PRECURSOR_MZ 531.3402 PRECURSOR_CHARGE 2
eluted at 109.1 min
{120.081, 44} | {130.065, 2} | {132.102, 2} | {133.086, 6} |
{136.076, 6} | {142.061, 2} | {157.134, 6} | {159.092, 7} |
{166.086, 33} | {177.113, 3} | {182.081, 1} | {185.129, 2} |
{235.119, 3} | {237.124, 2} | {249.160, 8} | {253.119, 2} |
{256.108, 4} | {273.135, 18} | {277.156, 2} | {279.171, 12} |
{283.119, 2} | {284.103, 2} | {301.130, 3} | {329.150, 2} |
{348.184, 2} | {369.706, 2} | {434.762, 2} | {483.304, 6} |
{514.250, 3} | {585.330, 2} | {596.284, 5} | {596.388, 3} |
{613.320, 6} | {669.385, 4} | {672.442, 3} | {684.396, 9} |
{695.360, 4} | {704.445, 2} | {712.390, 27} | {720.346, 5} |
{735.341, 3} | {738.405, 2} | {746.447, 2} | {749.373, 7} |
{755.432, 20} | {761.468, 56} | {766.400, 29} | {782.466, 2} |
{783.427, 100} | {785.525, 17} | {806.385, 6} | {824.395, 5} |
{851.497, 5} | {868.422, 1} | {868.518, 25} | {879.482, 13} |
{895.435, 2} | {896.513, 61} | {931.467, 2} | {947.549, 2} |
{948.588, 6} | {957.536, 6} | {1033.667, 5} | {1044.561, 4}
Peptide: IYLIRGLTL
Match probability: 0.45
Could also be: LYLLKNKVA (0.15); another sequence or form (0.40)
The evidence is split between these peptides.
Precursor neutral mass: 1060.666 Da
Fragment annotation (first sequence):
132.102,y1
136.076,imm. Y
249.160,a2
277.156,b2
672.442,y6
785.525,y7
948.588,y8
Looks chimeric with: NWGRVVALF (2+, m/z 531.30): y1 166.086, y2 279.171, b2 301.130, b4 514.250, b5 613.320, y6 704.445, b6 712.390, y7 761.468, b7 783.427, b8 896.513, y8 947.549

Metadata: The sample was prepared from Homo sapiens. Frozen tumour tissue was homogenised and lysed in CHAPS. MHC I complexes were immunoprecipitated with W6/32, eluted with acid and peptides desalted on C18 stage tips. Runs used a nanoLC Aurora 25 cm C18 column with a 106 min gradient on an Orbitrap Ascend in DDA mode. Sample conditions: material: primary tumor tissue (large intestine); clinical group: colorectal adenocarcinoma; extract: HLA class I peptides (W6/32 immunoprecipitation). The peptides went into the measurement without being digested by a protease. Tandem mass spectra were obtained on Orbitrap Ascend.